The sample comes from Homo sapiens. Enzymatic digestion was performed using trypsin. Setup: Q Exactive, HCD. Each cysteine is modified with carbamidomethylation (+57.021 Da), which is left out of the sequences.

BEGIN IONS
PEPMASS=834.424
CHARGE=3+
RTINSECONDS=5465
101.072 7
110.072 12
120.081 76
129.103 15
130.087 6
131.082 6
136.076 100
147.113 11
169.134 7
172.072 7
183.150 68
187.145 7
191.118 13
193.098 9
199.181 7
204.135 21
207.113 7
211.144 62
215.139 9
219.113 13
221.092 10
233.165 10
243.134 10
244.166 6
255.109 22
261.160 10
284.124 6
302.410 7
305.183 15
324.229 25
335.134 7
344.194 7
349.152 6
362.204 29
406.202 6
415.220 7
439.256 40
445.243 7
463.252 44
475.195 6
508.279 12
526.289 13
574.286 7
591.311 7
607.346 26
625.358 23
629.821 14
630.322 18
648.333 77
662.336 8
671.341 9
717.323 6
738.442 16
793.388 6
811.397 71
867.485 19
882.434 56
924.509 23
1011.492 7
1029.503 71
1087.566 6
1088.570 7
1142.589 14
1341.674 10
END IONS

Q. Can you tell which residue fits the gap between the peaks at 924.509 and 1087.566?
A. The peaks are 163.057 apart, matching tyrosine (Y) with residue mass 163.063.

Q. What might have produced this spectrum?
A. {"PIIDSVLEGYNGTIFAYGQTGTGK": 0.99}

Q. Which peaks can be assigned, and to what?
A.
mz,ion
101.072,immonium Q
120.081,immonium F
129.103,y1-H2O
130.087,y1-NH3
136.076,immonium Y
147.113,y1
172.072,int NG
183.150,a2
187.145,int TI-CO
191.118,int FA-CO
193.098,int GY-CO
204.135,y2
211.144,b2
215.139,int TI
219.113,int FA
221.092,int GY
233.165,int IF-CO
243.134,int LE
261.160,int IF
305.183,y3
324.229,b3
335.134,int GYN
344.194,y4-H2O
349.152,int YGQ
362.204,y4
406.202,y8 2+
415.220,int IDSV
439.256,b4
445.243,y5-H2O
463.252,y5
508.279,b5-H2O
526.289,b5
574.286,y6-NH3
591.311,y6
607.346,b6-H2O
625.358,b6
630.322,y7-H2O
648.333,y7
738.442,b7
793.388,y8-H2O
811.397,y8
867.485,b8
882.434,y9
924.509,b9
1011.492,y10-H2O
1029.503,y10
1087.566,b10
1088.570,b10 M+1
1142.589,y11
1341.674,b13-H2O

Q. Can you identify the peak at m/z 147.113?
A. The annotation at m/z 147.113 is y1, which stands for the last residue (K), charge 1+.